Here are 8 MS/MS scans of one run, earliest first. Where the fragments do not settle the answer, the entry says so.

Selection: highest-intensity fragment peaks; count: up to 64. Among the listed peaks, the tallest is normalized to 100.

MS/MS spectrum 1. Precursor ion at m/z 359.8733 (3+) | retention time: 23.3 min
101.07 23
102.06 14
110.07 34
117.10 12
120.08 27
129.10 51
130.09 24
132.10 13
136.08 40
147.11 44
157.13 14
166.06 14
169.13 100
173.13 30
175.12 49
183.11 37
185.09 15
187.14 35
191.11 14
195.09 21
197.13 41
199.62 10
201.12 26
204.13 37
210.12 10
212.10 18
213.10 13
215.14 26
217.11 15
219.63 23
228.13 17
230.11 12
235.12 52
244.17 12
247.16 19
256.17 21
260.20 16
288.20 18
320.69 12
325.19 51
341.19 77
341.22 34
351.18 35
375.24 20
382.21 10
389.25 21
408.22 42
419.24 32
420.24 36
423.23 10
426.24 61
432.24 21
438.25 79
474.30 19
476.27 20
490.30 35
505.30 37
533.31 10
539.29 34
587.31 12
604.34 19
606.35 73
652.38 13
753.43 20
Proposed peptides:
- PVQTITPHGK: 0.99
Molecular formula: C48H80N14O14
Taxon: Homo sapiens
Order not shown by the fragments: P1-V2
Identified fragments: immonium Q at 101.07 | immonium H at 110.07 | y1-H2O at 129.10 | y1-NH3 at 130.09 | y1 at 147.11 | a2 at 169.13 | b2 at 197.13 | y2 at 204.13 | y4^2 at 219.63 | b3 at 325.19 | y3 at 341.19 | b4-H2O at 408.22 | y4-H2O at 420.24 | b4 at 426.24 | y8-H2O^2 at 432.24 | y4 at 438.25 | y5 at 539.29 | y6 at 652.38 | y7 at 753.43

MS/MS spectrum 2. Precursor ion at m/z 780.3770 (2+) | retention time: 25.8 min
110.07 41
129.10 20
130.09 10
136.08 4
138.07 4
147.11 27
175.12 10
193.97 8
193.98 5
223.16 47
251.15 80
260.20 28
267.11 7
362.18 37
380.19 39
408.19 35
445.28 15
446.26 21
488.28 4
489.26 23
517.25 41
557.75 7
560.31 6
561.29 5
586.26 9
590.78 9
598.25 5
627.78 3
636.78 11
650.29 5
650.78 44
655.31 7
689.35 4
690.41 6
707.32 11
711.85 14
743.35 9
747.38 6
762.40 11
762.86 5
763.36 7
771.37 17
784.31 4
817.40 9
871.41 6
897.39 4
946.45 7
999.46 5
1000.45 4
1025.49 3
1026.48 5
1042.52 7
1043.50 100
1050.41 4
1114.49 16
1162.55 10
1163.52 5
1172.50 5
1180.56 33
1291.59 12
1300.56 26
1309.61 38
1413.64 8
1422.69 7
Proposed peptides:
- HLEHPEQQDGQ(+0.98)LK: 0.99
Molecular formula: C66H102N20O24
Taxon: Homo sapiens
Order not shown by the fragments: none
Identified fragments: immonium H at 110.07 | y1-H2O at 129.10 | y1-NH3 at 130.09 | y1 at 147.11 | a2 at 223.16 | b2 at 251.15 | y2 at 260.20 | internal EH at 267.11 | b3-H2O at 362.18 | b3 at 380.19 | y4 at 446.26 | a4 at 489.26 | b4 at 517.25 | b9^2 at 557.75 | y5 at 561.29 | b10^2 at 586.26 | y10^2 at 590.78 | internal PEQQD at 598.25 | b11^2 at 650.78 | y6 at 689.35 | b12^2 at 707.32 | y12^2 at 711.85 | b6 at 743.35 | parent-H2O^2 at 771.37 | y7 at 817.40 | b7 at 871.41 | y8 at 946.45 | b8 at 999.46 | y9-H2O at 1025.49 | y9-NH3 at 1026.48 | y9 at 1043.50 | b9 at 1114.49 | y10-H2O at 1162.55 | y10 at 1180.56 | y11-H2O at 1291.59 | b11 at 1300.56 | y11 at 1309.61 | b12 at 1413.64 | y12 at 1422.69

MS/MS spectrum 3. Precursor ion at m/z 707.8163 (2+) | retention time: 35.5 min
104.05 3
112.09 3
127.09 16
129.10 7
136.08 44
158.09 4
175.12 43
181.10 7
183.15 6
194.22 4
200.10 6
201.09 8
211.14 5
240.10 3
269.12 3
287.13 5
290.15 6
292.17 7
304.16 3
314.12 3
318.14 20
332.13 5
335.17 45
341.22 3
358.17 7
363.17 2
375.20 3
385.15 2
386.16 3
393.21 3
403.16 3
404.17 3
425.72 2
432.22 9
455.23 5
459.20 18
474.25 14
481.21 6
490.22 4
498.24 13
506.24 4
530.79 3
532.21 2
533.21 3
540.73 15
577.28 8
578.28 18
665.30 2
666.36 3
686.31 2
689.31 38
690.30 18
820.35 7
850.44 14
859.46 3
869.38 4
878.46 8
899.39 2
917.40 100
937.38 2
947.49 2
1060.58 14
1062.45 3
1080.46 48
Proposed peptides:
- (+43.01)-YKYPEGSDQER: 0.99
Molecular formula: C60H87N17O23
Taxon: Homo sapiens
Order not shown by the fragments: Y1-K2, E5-D8
Identified fragments: immonium R-NH3 at 112.09 | immonium Y at 136.08 | y1-NH3 at 158.09 | y1 at 175.12 | y2-NH3 at 287.13 | internal KY at 292.17 | y2 at 304.16 | b2-NH3 at 318.14 | b2 at 335.17 | y3 at 432.22 | y8^2 at 459.20 | b3-NH3 at 481.21 | b3 at 498.24 | y9^2 at 540.73 | b4-H2O at 577.28 | y7 at 820.35 | y8-H2O at 899.39 | y8 at 917.40 | y9-H2O at 1062.45 | y9 at 1080.46

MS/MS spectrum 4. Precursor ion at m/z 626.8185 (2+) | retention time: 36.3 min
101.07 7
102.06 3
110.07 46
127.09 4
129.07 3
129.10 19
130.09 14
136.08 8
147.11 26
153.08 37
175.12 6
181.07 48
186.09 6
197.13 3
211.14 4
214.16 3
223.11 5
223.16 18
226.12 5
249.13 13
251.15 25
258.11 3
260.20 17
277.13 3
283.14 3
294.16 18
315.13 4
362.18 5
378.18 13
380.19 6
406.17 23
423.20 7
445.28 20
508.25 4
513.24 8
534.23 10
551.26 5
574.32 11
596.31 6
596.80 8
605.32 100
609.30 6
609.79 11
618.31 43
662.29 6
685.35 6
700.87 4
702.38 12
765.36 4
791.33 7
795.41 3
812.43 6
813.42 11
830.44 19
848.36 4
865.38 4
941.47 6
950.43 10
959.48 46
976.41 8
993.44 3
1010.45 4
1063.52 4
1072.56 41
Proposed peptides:
- (+43.01)-HLEQQEGQLK: 0.99
Molecular formula: C52H85N17O19
Taxon: Homo sapiens
Order not shown by the fragments: none
Identified fragments: immonium Q at 101.07 | immonium E at 102.06 | immonium H at 110.07 | y1-H2O at 129.10 | y1-NH3 at 130.09 | y1 at 147.11 | a1 at 153.08 | b1 at 181.07 | internal GQ at 186.09 | internal EQ at 258.11 | y2 at 260.20 | b2 at 294.16 | internal QEG at 315.13 | b3 at 423.20 | y4 at 445.28 | b4-NH3 at 534.23 | b4 at 551.26 | y5 at 574.32 | parent-NH3^2 at 618.31 | b5-NH3 at 662.29 | y6-NH3 at 685.35 | y6 at 702.38 | b6-NH3 at 791.33 | y7-H2O at 812.43 | y7-NH3 at 813.42 | y7 at 830.44 | b7-NH3 at 848.36 | b7 at 865.38 | y8-H2O at 941.47 | y8 at 959.48 | b8-NH3 at 976.41 | b8 at 993.44 | y9 at 1072.56

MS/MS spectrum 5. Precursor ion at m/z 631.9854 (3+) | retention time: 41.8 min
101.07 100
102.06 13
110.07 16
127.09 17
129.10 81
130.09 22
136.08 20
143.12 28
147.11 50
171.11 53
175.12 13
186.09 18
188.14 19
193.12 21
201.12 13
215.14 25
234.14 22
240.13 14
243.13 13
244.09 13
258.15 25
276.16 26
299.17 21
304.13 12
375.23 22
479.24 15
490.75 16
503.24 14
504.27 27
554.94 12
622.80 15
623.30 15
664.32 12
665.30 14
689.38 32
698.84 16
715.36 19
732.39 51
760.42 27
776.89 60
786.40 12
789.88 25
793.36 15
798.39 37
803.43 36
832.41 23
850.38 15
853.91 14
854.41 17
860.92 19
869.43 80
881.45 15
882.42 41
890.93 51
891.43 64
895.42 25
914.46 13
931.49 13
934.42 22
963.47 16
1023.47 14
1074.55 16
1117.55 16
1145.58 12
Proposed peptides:
- LGQGVNHAADQAGK(+43.01)EVEK: 0.95
Molecular formula: C78H128N26O29
Taxon: Homo sapiens
Order not shown by the fragments: G4-A8, A9-D10, G13-K14
Identified fragments: immonium Q at 101.07 | immonium E at 102.06 | immonium H at 110.07 | y1-H2O at 129.10 | y1-NH3 at 130.09 | a2 at 143.12 | y1 at 147.11 | b2 at 171.11 | y2-H2O at 258.15 | y2 at 276.16 | b3 at 299.17 | y3 at 375.23 | y4 at 504.27 | y6-NH3 at 715.36 | y6 at 732.39 | y7-NH3 at 786.40 | y15-NH3^2 at 789.88 | y15^2 at 798.39 | y7 at 803.43 | y16-NH3^2 at 853.91 | y16-NH3^2+i at 854.41 | y17-NH3^2 at 882.42 | y17^2 at 890.93 | y17^2+i at 891.43 | y8-NH3 at 914.46 | y8 at 931.49 | b10 at 963.47 | y10 at 1117.55

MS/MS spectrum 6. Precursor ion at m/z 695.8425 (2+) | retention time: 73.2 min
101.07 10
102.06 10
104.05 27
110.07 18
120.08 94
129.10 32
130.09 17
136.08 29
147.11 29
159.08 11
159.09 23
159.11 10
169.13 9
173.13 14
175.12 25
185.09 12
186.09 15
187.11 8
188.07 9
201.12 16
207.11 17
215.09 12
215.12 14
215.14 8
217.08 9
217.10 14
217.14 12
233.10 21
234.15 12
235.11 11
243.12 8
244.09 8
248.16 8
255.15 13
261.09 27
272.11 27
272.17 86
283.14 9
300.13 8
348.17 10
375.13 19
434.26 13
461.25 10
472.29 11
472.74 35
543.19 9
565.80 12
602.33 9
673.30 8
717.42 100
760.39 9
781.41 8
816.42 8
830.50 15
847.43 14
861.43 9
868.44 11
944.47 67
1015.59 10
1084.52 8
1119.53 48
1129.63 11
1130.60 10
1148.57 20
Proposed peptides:
- MENANIPSVSLSK picked at isotope +1: 0.80
- MENAN(+0.98)IPSVSLSK: 0.05
Taxon: Homo sapiens
Identified fragments for the first candidate: immonium E at 102.06 | immonium M at 104.05 | y1-H2O at 129.10 | y1-NH3 at 130.09 | y1 at 147.11 | a2 at 233.10 | y2 at 234.15 | b2 at 261.09 | internal NAN at 300.13 | b3 at 375.13 | y4 at 434.26 | b5-NH3 at 543.19 | b6 at 673.30 | y7 at 717.42 | y8 at 830.50 | y10 at 1015.59 | y11 at 1129.63

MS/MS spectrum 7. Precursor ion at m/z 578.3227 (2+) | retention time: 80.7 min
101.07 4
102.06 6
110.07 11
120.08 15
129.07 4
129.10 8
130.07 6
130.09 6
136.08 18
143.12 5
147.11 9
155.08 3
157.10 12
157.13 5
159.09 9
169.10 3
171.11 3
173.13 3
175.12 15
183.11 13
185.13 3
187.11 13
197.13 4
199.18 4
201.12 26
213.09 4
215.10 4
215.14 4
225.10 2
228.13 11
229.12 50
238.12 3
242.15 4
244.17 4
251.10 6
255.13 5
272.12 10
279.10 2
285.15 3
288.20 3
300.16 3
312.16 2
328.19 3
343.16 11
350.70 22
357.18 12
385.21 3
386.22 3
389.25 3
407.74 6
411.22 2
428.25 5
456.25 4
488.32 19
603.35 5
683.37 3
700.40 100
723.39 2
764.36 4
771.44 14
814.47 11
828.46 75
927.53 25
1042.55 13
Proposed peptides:
- LN(+0.98)VGAPDVTLR: 0.99
Molecular formula: C50H86N14O17
Taxon: Homo sapiens
Order not shown by the fragments: none
Identified fragments: internal GA-CO at 101.07 | internal GA at 129.07 | internal VG-CO at 129.10 | internal VG at 157.10 | internal AP at 169.10 | y1 at 175.12 | internal N(+0.98)V-CO at 187.11 | internal TL-H2O at 197.13 | a2 at 201.12 | internal PD at 213.09 | internal N(+0.98)V at 215.10 | internal TL at 215.14 | internal VGA at 228.13 | b2 at 229.12 | internal N(+0.98)VG at 272.12 | y2 at 288.20 | internal PDV at 312.16 | b3 at 328.19 | internal N(+0.98)VGA at 343.16 | y6^2 at 350.70 | b4 at 385.21 | y7^2 at 386.22 | y3 at 389.25 | a5 at 428.25 | b5 at 456.25 | y4 at 488.32 | y5 at 603.35 | y6-NH3 at 683.37 | y6 at 700.40 | y7 at 771.44 | y8 at 828.46 | y9 at 927.53 | y10 at 1042.55

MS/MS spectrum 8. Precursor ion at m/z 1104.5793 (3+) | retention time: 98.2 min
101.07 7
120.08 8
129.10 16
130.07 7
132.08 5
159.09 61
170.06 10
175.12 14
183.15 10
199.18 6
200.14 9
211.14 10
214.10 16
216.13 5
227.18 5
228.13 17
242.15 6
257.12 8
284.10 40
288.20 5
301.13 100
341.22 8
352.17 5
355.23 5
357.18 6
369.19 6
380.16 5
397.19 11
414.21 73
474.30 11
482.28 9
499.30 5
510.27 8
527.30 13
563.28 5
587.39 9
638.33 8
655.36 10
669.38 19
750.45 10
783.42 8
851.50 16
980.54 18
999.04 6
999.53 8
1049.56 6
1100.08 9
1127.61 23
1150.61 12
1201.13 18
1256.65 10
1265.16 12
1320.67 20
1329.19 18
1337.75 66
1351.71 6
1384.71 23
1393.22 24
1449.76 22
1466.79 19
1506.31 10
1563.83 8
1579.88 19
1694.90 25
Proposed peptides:
- WNLLQQQTTTTSSKN(+0.98)LEPLFETYLSVLR: 0.99
Molecular formula: C149H235N37O48
Taxon: Homo sapiens
Order not shown by the fragments: W1-N2, S12-K14, P18-L19, S25-V26
Identified fragments: immonium Q at 101.07 | immonium F at 120.08 | immonium W at 159.09 | y1 at 175.12 | internal PL-CO at 183.15 | internal LL-CO at 199.18 | internal NL-CO at 200.14 | internal PL at 211.14 | internal SK at 216.13 | internal LL at 227.18 | internal NL at 228.13 | internal LQ at 242.15 | internal QQ at 257.12 | b2-NH3 at 284.10 | y2 at 288.20 | b2 at 301.13 | internal NLL at 341.22 | internal LLQ at 355.23 | b3-NH3 at 397.19 | b3 at 414.21 | y4 at 474.30 | a4 at 499.30 | b4-NH3 at 510.27 | b4 at 527.30 | y5 at 587.39 | b5-NH3 at 638.33 | b5 at 655.36 | y11^2 at 669.38 | y6 at 750.45 | b6 at 783.42 | y7 at 851.50 | y8 at 980.54 | y17^2 at 999.04 | y17^2+i at 999.53 | y18^2 at 1049.56 | y19^2 at 1100.08 | y9 at 1127.61 | y20^2 at 1150.61 | y21^2 at 1201.13 | y22-NH3^2 at 1256.65 | y22^2 at 1265.16 | y23-NH3^2 at 1320.67 | y23^2 at 1329.19 | y11 at 1337.75 | y24^2 at 1393.22 | y25^2 at 1449.76 | y12 at 1466.79 | y26^2 at 1506.31 | y13 at 1579.88 | y14 at 1694.90

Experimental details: The analysed material came from Homo sapiens. Swab saliva lysed in SDC buffer, digested with trypsin/LysC, cleaned on SDB-RPS StageTips; optional basic reversed-phase fractionation into 8 fractions; 100-min gradient, EASY-nLC 1000, Q Exactive HF. Peptides were produced with trypsin as the protease. MS2 fragmentation method: HCD.